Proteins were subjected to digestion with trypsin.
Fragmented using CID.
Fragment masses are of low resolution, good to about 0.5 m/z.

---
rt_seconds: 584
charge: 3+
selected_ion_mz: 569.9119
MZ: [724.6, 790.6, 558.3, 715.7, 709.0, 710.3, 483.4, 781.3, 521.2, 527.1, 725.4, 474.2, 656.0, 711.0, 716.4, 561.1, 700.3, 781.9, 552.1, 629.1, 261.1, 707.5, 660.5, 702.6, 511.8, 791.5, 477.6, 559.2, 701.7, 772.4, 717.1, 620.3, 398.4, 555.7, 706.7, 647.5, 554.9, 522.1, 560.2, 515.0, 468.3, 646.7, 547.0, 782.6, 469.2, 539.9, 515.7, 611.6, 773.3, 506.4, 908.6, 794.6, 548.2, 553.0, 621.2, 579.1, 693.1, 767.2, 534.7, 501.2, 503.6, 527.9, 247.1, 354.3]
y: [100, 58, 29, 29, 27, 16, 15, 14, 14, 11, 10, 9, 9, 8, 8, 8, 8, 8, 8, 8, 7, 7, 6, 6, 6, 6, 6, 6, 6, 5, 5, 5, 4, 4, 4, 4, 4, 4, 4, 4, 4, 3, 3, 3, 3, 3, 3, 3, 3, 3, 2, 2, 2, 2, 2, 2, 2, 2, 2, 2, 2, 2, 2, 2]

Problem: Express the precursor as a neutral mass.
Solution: 1706.714 Da, found by subtracting 1.00728 from the m/z and multiplying the difference by 3.

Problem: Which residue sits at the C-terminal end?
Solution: Glutamate, symbol E.

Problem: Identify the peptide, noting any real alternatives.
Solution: KYC(+57.02)STC(+57.02)NSHTAHLE
Confidence: confident

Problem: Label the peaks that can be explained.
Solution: b12²⁺ 724.6, y13²⁺ 790.6, b12-H2O²⁺ or b12-NH3²⁺ 715.7, y12²⁺ 709.0, b12³⁺ 483.4, b13²⁺ or y13-H2O²⁺ 781.3, b4-H2O or b13³⁺ 521.2, b11²⁺ 656.0, b9-H2O²⁺ or b9-NH3²⁺ 561.1, y2 261.1, y6 707.5, y8 908.6, y9²⁺ 534.7

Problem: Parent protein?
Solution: Large ribosomal subunit protein bL33B (rpmGB, Q06798), residues 34 to 47.

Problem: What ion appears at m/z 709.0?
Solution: The peak at m/z 709.0 is the ion y12²⁺, which here means the last 12 residues (CSTCNSHTAHLE), charge 2+.

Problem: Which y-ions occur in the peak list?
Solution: y2, y6, y8, y9, y12 and y13.